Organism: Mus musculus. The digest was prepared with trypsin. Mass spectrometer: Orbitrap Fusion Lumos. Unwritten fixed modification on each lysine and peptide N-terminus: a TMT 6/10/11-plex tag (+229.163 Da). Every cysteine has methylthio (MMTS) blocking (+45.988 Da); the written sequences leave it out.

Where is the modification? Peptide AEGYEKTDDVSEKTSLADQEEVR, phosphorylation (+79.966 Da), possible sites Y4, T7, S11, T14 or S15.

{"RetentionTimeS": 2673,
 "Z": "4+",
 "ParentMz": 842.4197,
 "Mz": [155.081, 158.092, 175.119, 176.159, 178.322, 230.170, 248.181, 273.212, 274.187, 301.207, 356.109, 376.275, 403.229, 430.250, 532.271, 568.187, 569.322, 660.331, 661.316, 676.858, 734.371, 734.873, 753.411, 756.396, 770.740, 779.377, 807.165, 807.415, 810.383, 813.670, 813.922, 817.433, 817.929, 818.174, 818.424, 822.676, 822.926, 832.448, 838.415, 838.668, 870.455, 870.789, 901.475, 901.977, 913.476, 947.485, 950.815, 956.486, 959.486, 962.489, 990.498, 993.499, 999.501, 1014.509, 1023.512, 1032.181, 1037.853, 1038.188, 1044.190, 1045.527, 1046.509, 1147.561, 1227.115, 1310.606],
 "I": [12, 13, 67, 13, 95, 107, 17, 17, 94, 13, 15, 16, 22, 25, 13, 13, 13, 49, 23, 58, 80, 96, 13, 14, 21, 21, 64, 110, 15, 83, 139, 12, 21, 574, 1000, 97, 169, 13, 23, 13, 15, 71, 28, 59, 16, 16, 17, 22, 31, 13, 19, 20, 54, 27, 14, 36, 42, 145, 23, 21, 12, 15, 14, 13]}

Localization to S11 is in line with y12++ at 817.433 and y10 at 1147.561; localization to T14 is not. The evidence from b8++ at 676.858 and b9++ at 734.371 fits S11 and not T7. S11 accounts for y12++ at 817.433, y9 at 1046.509 and y10 at 1147.561, which S15 cannot do. The position is S11, as in AEGYEKTDDVS[+79.9663]EKTSLADQEEVR.

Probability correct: 98%
Assigned peaks:
- y1-NH3, 158.092
- y1, 175.119
- cleaved tag, 230.170
- a1, 273.212
- y2, 274.187
- b1, 301.207
- y3, 403.229
- b2, 430.250
- y4, 532.271
- y5, 660.331
- b8++, 676.858
- b9++, 734.371
- b9++ M+1, 734.873
- b5, 779.377
- y12++, 817.433
- p-H3PO4++++, 817.929
- y14-H3PO4++, 901.475
- y14-H3PO4++ M+1, 901.977
- y8, 959.486
- y9, 1046.509
- y10, 1147.561